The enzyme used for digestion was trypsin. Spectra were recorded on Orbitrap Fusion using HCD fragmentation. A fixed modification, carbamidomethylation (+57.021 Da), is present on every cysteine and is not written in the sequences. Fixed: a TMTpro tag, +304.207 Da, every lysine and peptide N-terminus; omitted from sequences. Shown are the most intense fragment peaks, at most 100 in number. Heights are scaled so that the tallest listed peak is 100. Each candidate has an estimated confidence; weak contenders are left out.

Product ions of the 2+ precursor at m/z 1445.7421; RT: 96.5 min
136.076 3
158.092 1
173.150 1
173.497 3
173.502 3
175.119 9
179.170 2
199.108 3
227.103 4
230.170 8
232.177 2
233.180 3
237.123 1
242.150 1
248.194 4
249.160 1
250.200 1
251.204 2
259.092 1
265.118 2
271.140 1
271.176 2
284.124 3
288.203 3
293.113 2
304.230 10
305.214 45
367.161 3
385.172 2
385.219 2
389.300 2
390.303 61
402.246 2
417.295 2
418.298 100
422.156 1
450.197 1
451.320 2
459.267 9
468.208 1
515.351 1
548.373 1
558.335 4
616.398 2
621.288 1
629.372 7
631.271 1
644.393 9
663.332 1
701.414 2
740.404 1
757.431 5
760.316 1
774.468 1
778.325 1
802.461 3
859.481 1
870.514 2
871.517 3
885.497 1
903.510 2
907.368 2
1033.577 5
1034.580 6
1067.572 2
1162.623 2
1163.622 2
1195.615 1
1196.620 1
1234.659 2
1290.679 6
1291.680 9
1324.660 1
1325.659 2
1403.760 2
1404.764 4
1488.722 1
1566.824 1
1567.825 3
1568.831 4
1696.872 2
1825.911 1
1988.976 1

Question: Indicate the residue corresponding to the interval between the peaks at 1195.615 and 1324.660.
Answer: The match is glutamate (E): gap 129.045, residue mass 129.043.

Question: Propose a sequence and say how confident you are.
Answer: LPEGTTYEEYLGAEYLQAVGNIR
Posterior probability: 99%
Next best: none in contention

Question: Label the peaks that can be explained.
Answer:
  418.298 b1
  390.303 a1
  305.214 tag ion
  1291.680 y12 isotope
  175.119 y1
  459.267 y4
  644.393 b3
  629.372 y6
  1290.679 y12
  1034.580 y9 isotope
  1033.577 y9
  757.431 y7
  558.335 y5
  1404.764 y13 isotope
  227.103 internal-PE
  284.124 internal-PEG
  199.108 internal-PE-CO
  136.076 immonium Y
  802.461 b5
  871.517 y8 isotope
  288.203 y2
  870.514 y8
  903.510 b6
  1403.760 y13
  385.219 y3-NH3
  1163.622 y10 isotope
  271.176 y2-NH3
  293.113 internal-YE
  616.398 a3
  701.414 b4
  385.172 internal-PEGT
  265.118 internal-TY
  1162.623 y10
  402.246 y3
  1566.824 y14
  237.123 internal-TY-CO
  422.156 internal-YEE
  740.404 y7-NH3
  1196.620 b8 isotope
  774.468 a5
  158.092 y1-NH3
  271.140 internal-VGN
  1324.660 b9
  259.092 internal-EE
  885.497 b6-H2O
  242.150 internal-LQ
  1195.615 b8
  515.351 b2

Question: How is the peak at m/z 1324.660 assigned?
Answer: For m/z 1324.660, the assignment is b9: the first 9 residues (LPEGTTYEE), charge 1+.